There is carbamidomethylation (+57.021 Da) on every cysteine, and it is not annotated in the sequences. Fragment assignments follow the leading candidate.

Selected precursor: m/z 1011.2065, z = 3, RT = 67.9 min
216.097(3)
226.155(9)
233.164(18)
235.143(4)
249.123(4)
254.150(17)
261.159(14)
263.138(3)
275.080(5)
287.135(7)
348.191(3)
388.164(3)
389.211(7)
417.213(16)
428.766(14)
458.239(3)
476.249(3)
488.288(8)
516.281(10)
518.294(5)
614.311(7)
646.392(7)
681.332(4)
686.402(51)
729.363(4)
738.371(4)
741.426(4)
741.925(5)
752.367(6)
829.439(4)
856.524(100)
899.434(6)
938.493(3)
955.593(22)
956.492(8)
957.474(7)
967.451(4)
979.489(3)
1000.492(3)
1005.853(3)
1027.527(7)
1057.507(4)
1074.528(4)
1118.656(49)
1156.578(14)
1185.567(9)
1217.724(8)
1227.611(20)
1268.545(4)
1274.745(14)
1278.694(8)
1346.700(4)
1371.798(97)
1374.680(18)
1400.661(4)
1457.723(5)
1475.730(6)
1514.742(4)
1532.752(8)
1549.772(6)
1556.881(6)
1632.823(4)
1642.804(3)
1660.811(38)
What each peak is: 518.294 -> y4 | 646.392 -> y5 | 856.524 -> y7 | 428.766 -> y7++ | 955.593 -> y8 | 1118.656 -> y9 | 1217.724 -> y10 | 1274.745 -> y11 | 1371.798 -> y12 | 686.402 -> y12++ | 1556.881 -> y14 | 1278.694 -> y23++ | 261.159 -> b2 | 348.191 -> b3 | 476.249 -> b4 | 956.492 -> b8 | 1027.527 -> b9 | 1156.578 -> b10 | 1227.611 -> b11 | 614.311 -> b11++ | 1374.680 -> b12 | 1475.730 -> b13 | 738.371 -> b13++ | 1532.752 -> b14 | 1660.811 -> b15 | 957.474 -> b18++ | 741.426 -> y13-H2O++ | 741.925 -> y13-NH3++ | 458.239 -> b4-H2O | 938.493 -> b8-H2O | 1457.723 -> b13-H2O | 729.363 -> b13-H2O++ | 1514.742 -> b14-H2O | 1642.804 -> b15-H2O | 899.434 -> b17-NH3++ | 233.164 -> a2 | 1632.823 -> a15 | 216.097 -> internal SQ | 235.143 -> internal VY-CO | 249.123 -> internal FT | 254.150 -> internal PGV | 263.138 -> internal VY | 287.135 -> internal TGQ | 417.213 -> internal PGVY | 516.281 -> internal PGVYV | 681.332 -> internal PFHVAE
Candidates, best first:
* FLSQPFHVAEAFTGQPGVYVPLKETIR (prob. 99%)
PTMs: none
Chemical formula: C143H215N35O38
Monoisotopic mass: 3030.5967 Da
Precursor error: +0.3 ppm
Intensity explained: 88%
Backbone bonds with an ion: 18 of 26
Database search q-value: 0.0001

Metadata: Material from Moorella thermoacetica ATCC 39073 was analysed. Sample conditions: strain: ATCC 39073; material: spores; treatment: sporulation at 55 °C; medium: meat liver agar; extract: total spore protein extract. Proteins were subjected to digestion with trypsin. Fragmentation was carried out by HCD, with Exactive Plus as the instrument.